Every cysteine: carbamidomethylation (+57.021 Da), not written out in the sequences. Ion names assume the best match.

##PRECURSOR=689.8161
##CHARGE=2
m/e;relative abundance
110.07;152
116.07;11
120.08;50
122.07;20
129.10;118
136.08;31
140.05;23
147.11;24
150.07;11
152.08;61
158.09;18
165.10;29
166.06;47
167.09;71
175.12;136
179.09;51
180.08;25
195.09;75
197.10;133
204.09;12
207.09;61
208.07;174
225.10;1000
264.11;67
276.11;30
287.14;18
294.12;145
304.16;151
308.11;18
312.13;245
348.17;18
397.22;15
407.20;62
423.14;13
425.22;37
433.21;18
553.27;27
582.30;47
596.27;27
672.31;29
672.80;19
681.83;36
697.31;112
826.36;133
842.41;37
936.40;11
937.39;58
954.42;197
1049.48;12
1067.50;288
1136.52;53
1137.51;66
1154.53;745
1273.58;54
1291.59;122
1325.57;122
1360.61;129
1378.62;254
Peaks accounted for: y1 +R = 175.12 | y2 +E = 304.16 | y3 +E = 433.21 | y4 +Y = 596.27 | y5 +T = 697.31 | y6 +E = 826.36 | y7 +Q = 954.42 | y8 +L = 1067.50 | y9 +S = 1154.53 | y10 +H = 1291.59 | b2 +SH = 225.10 | b3 +S = 312.13 | b4 +L = 425.22 | b5 +Q = 553.27 | y1-NH3 = 158.09 | y2-NH3 = 287.14 | y7-H2O = 936.40 | y7-NH3 = 937.39 | y9-H2O = 1136.52 | y9-NH3 = 1137.51 | y10-H2O = 1273.58 | b2-H2O = 207.09 | b3-H2O = 294.12 | b4-H2O = 407.20 | a2 = 197.10 | a4 = 397.22 | p = 1378.62 | Imm-H = 110.07 | Imm-Y = 136.08
Candidate: SHSLQETYEER (99%)
Mods: none
Molecular formula: C57H87N17O23
Matched intensity: 76%
Backbone bonds with an ion: 10 of 10
From protein: Septin (NEMVEDRAFT_v1g169560, A7SE59)
Order taken from the database: none

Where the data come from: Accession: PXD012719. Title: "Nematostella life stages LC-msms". The sample originates from Nematostella vectensis. Protein cleavage by trypsin. Acquisition instrument: Q Exactive. These are deconvoluted peaks, so an ion of higher charge, the precursor included, can appear at its 1+ m/z.